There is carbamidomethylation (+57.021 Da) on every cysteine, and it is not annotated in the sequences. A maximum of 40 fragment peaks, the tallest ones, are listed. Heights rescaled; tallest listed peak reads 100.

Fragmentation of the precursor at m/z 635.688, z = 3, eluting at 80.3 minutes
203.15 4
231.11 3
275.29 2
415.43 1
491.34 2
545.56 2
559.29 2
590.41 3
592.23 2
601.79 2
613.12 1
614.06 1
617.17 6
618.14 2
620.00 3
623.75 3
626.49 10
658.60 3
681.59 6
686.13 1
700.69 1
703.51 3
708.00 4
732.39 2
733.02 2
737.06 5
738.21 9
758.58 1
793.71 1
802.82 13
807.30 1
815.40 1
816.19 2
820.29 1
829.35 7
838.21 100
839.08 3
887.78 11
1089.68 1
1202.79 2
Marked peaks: y5+ at 590.41; y6+ +L at 703.51; y10++ at 617.17; y11++ +E at 681.59; y12++ +L at 738.21; y13++ +E at 802.82; y14++ +A at 838.21; y14+++ at 559.29; y15++ +V at 887.78; y15+++ at 592.23; b2+ +MV at 231.11; b9+ at 1089.68; b11++ +IL at 658.60; b12++ +V at 708.00; b14++ +TD at 816.19; a2+ at 203.15
Peptide candidates:
1. MVAELERPYILVTDKK | 0.99
Mods: none; Elemental formula: C86H145N21O25S; Calculated monoisotopic mass: 1904.0441 Da; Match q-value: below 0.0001; Protein: Chaperonin GroEL (groEL, A6QIM7); Protein positions: 209-224; Measured neutral mass: 1904.042 Da; Residues whose order the peaks leave open: R7-Y9, T13-D14

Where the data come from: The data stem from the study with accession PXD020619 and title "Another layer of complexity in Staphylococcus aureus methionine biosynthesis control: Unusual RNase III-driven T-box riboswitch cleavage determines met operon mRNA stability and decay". Sample organism: Staphylococcus aureus subsp. aureus str. Newman. Digestion was done with trypsin. Frag. method: CID. Fragment masses are of low resolution, good to about 0.5 m/z.